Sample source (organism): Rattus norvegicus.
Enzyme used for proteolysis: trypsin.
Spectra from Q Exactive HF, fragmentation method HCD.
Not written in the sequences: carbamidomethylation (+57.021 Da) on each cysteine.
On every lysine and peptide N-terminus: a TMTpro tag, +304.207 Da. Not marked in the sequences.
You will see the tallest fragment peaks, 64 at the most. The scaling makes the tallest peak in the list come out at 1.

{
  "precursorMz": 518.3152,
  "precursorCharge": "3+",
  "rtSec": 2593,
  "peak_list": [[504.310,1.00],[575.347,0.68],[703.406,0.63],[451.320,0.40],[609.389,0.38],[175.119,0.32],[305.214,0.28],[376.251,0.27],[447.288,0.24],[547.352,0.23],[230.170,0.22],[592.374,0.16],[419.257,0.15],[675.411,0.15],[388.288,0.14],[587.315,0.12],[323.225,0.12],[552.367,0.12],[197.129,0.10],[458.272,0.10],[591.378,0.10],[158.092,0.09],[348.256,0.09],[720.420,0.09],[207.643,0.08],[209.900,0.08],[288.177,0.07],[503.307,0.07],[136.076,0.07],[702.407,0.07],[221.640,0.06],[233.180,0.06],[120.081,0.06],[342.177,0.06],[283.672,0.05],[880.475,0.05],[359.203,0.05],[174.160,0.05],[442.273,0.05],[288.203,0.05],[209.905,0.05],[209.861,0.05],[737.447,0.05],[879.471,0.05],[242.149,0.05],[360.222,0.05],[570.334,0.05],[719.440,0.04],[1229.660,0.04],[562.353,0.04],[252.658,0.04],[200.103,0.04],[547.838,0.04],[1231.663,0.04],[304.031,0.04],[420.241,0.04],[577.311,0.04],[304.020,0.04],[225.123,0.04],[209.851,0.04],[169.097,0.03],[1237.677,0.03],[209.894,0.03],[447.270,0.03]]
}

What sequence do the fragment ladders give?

A precursor at m/z 518.3152 with charge 3+ means a neutral mass of 1551.924 Da.

We read the y series from the C-terminus, starting from water plus a proton (19.018):
y1 451.320: +432.302 = K(+304.21)
y2 552.367: +101.047 = T
y3 609.389: +57.022 = G
y4 737.447: +128.058 = Q
Whole peptide (MH+) minus the last y ion: 815.48 = residues not identified by this step

b ladder (N-terminus first), start = proton (1.007):
b1 376.251: +375.244 = A with the terminal +304.21
b2 447.288: +71.037 = A
b3 504.310: +57.022 = G
b4 575.347: +71.037 = A
b5 703.406: +128.059 = Q

Joining the ladders at b 703.406 and y 737.447: 113.09 = L/I

Matched peptide: AAGAQIQGTK. Calculated mass: 1551.923 Da. Telling L from I takes more than these masses.

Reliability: 99%
Ion assignments:
mz,ion
504.31,b(3)
575.35,b(4)
703.41,b(5)
451.32,y(1)
609.39,y(3)
305.21,cleaved tag
376.25,b(1)
447.29,b(2)
547.35,a(4)
675.41,a(5)
552.37,y(2)
591.38,y(3)-H2O
348.26,a(1)
720.42,y(4)-NH3
737.45,y(4)
242.15,internal QI
360.22,y(4)-H2O++
719.44,y(4)-H2O
200.10,internal AQ